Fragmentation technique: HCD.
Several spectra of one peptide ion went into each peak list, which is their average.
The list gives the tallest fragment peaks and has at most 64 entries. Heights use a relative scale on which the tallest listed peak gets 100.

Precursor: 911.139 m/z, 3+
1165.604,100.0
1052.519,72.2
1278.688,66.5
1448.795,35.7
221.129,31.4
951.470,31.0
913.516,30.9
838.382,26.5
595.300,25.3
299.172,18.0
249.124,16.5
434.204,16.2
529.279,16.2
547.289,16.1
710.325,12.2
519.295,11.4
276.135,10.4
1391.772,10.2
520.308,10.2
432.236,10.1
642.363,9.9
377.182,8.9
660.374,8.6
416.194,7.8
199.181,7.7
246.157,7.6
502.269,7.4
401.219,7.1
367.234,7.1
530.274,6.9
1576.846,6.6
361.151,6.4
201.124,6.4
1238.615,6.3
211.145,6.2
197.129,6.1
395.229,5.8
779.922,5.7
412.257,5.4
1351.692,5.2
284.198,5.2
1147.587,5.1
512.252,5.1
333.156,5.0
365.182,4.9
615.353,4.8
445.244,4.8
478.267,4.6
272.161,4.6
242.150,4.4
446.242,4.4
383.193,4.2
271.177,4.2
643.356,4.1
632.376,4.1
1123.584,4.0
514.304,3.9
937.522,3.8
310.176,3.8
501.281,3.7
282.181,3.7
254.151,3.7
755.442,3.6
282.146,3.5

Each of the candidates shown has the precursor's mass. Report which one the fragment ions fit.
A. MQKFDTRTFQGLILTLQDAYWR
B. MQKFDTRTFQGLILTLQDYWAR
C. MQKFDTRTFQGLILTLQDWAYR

It is B, MQKFDTRTFQGLILTLQDYWAR.

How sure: 0.99
Annotated peaks: 221.129 -> internal-TF-CO | 242.150 -> internal-LQ | 246.157 -> y2 | 249.124 -> internal-TF | 276.135 -> internal-FQ | 284.198 -> internal-GLI | 299.172 -> internal-QGL | 333.156 -> internal-FQG | 377.182 -> internal-TFQ | 412.257 -> internal-QGLI | 432.236 -> y3 | 434.204 -> internal-TFQG | 446.242 -> internal-FQGL | 595.300 -> y4 | 710.325 -> y5 | 779.922 -> y13-H2O²⁺ | 838.382 -> y6 | 951.470 -> y7 | 1052.519 -> y8 | 1147.587 -> y9-H2O | 1165.604 -> y9 | 1278.688 -> y10 | 1391.772 -> y11 | 1448.795 -> y12 | 1576.846 -> y13